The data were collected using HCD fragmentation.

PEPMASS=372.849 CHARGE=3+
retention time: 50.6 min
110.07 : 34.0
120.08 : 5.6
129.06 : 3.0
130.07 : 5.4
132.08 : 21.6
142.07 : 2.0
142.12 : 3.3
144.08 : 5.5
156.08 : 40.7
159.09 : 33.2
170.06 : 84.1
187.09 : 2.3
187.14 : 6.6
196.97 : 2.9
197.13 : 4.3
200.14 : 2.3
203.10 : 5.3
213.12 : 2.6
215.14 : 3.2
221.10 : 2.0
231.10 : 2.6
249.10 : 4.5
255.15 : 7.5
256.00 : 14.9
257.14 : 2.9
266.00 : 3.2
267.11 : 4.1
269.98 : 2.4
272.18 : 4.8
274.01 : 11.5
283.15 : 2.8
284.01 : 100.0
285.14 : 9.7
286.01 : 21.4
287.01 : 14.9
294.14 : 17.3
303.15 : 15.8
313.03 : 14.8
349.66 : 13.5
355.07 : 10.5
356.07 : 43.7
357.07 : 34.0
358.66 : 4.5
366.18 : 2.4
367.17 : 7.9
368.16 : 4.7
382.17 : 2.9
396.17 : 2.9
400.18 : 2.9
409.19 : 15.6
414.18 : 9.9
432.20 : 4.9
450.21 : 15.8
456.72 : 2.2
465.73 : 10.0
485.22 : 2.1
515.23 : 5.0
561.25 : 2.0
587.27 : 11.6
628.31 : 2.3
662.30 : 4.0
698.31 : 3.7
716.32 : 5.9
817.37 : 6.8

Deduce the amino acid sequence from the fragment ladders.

The precursor ion (m/z 372.849, charge 3+) has a neutral mass of 1115.525 Da.

y ions in order from the C-terminus, measured from water plus a proton (19.018):
y1 156.08: +137.06 = H
y2 303.15: +147.07 = F
y3 450.21: +147.06 = F
y4 587.27: +137.06 = H
y5 716.32: +129.05 = E
y6 817.37: +101.05 = T
Last y -> MH+ (whole peptide): 299.16 = possibly L/I + W

These singly charged ions give only part of the sequence: {299.16}TEHFFH.

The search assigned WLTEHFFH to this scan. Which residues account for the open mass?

The gap of 299.16 is WL, calculated 299.163.
Its calculated mass is 1115.519 Da, and the precursor gives 1115.525.

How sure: 0.99
Assignments: {"110.07": "imm(H)", "120.08": "imm(F)", "156.08": "y1", "159.09": "imm(W)", "272.18": "a2", "285.14": "y2-H2O", "294.14": "y4(2+)", "303.15": "y2", "349.66": "y5-H2O(2+)", "358.66": "y5(2+)", "367.17": "precursor-NH3(3+)", "368.16": "TEH internal", "400.18": "y6-H2O(2+)", "409.19": "y6(2+)", "432.20": "y3-H2O", "450.21": "y3", "456.72": "y7-H2O(2+)", "465.73": "y7(2+)", "515.23": "TEHF internal", "561.25": "EHFF internal", "587.27": "y4", "698.31": "y5-H2O", "716.32": "y5", "817.37": "y6"}